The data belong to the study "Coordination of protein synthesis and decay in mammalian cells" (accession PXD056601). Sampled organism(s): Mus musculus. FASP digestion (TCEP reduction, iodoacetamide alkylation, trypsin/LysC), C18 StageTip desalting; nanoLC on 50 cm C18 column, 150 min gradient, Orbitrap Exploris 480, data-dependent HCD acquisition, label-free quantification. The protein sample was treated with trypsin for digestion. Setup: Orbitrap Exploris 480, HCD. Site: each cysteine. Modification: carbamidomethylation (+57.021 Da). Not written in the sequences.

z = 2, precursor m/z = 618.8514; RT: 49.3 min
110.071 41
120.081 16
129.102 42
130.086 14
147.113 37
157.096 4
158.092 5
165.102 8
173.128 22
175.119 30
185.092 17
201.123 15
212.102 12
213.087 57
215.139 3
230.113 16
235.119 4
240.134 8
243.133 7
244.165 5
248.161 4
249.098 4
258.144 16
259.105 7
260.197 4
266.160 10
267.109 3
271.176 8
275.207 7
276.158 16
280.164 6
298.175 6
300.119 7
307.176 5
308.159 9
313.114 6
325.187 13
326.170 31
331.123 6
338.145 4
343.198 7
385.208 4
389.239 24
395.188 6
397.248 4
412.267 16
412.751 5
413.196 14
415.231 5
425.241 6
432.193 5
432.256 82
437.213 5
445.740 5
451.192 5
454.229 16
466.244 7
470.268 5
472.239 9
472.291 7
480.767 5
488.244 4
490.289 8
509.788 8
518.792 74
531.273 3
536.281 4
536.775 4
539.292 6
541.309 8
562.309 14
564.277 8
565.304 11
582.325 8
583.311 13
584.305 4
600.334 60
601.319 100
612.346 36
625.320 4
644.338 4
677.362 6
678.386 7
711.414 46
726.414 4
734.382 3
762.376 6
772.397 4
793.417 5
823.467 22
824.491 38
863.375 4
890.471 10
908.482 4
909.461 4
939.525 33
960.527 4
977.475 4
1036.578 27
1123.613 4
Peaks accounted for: 110.071 H immonium, 129.102 y1-18, 130.086 y1-17, 147.113 y1, 173.128 a2, 201.123 b2, 275.207 y2, 280.164 b3-18, 298.175 b3, 300.119 int SPD, 326.170 int PDI, 338.145 int AEH, 395.188 b4-18, 412.267 y3, 412.751 y7^2+, 425.241 int PDIV, 437.213 int VAEH, 470.268 y8^2+, 509.788 y9-18^2+, 518.792 y9^2+, 541.309 y4, 562.309 y10^2+, 612.346 y5, 625.320 int PDIVAE, 678.386 b7-18, 711.414 y6, 824.491 y7, 939.525 y8, 1036.578 y9, 1123.613 y10
ID: LSPDIVAEHKK (99%)
Monoisotopic mass: 1235.6874 Da
Precursor error: +0.7 ppm
Intensity explained: 41%
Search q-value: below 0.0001
Protein match: NAD(P)H dehydrogenase [quinone] 1 (Nqo1, Q64669)
Taxon: Mus musculus